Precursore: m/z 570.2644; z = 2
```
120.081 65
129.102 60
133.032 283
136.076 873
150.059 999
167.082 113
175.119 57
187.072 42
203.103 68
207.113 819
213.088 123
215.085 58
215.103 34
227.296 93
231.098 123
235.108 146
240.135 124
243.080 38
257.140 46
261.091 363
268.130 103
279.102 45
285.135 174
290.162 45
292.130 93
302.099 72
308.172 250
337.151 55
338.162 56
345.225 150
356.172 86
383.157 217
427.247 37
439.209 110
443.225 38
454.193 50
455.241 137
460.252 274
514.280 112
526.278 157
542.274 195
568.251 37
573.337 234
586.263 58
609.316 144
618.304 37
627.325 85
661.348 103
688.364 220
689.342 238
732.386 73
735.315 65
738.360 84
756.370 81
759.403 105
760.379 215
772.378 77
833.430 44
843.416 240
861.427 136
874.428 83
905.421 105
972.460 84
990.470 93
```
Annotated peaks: 120.081 (imm F) | 136.076 (imm Y) | 150.059 (y1) | 203.103 (int. TE-CO) | 207.113 (a2) | 213.088 (int. TE-H2O) | 231.098 (int. TE) | 235.108 (b2) | 257.140 (int. HF-CO) | 261.091 (y2-H2O) | 279.102 (y2) | 285.135 (int. HF) | 292.130 (b3) | 308.172 (int. GIH) | 356.172 (int. HFA) | 455.241 (int. GIHF) | 514.280 (a5) | 542.274 (b5) | 661.348 (a6) | 689.342 (b6) | 732.386 (a7) | 735.315 (y6) | 760.379 (b7) | 833.430 (a8) | 843.416 (b8-H2O) | 861.427 (b8) | 905.421 (y8) | 972.460 (b9-H2O) | 990.470 (b9)
Putative peptide: AYGIHFATEM
Probability correct: 0.99
PTMs: none | Calculated mass: 1138.5117 Da | Backbone bonds with an ion: 8 of 9 | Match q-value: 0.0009 | Observed mass: 1138.514 Da | Cleavage: one end was not made by the enzyme | Stretches of unproven order: A1-Y2

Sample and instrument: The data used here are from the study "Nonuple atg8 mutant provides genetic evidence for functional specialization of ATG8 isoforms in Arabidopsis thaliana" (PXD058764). Organism: Arabidopsis thaliana. Proteins were subjected to digestion with trypsin. Instrument: Orbitrap Exploris 480; fragmentation: HCD.